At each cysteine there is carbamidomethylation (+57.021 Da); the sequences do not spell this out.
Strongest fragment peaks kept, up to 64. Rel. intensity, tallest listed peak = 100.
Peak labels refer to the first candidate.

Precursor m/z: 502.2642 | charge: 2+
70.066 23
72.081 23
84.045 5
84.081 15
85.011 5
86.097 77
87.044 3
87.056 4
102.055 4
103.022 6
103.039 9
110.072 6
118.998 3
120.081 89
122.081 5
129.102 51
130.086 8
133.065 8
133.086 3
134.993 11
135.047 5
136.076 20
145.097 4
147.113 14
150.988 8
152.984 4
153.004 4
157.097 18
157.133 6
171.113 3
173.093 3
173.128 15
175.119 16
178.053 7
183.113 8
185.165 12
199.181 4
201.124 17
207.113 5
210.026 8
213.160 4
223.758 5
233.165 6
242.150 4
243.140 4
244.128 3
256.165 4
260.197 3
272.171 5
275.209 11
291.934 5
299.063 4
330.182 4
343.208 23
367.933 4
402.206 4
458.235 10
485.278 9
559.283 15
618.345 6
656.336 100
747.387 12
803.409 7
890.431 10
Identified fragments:
175.119 y1
272.171 y2
343.208 y3
458.235 y4
559.283 y5
656.336 y6
803.409 y7
402.206 y7^2
890.431 y8
201.124 b2
183.113 b2-H2O
330.182 b3-H2O
173.128 a2
70.066 imm(P)
86.097 imm(L/I)
120.081 imm(F)
Likeliest peptide: ISFPTDAPR (99%)
Modified residues: none
Molecular formula: C45H70N12O14
Mass error: +0.4 ppm
Cleavages seen: 8 of 8
From protein: 2-hydroxyacyl-CoA lyase (PXP1, P39994)
Position in protein: 402-410
Species: Saccharomyces cerevisiae
Neutral mass: 1002.514 Da

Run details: The study covers Chlamydomonas reinhardtii and Saccharomyces cerevisiae. Recorded for this sample: material: cell lysate; medium: full medium with 2% glucose; extract: GFP-Trap co-immunoprecipitation, on-bead tryptic digest. Protease used: trypsin. Mass spectrometer: Q Exactive HF. Fragment peaks have been charge-reduced to 1+ wherever their charge could be determined.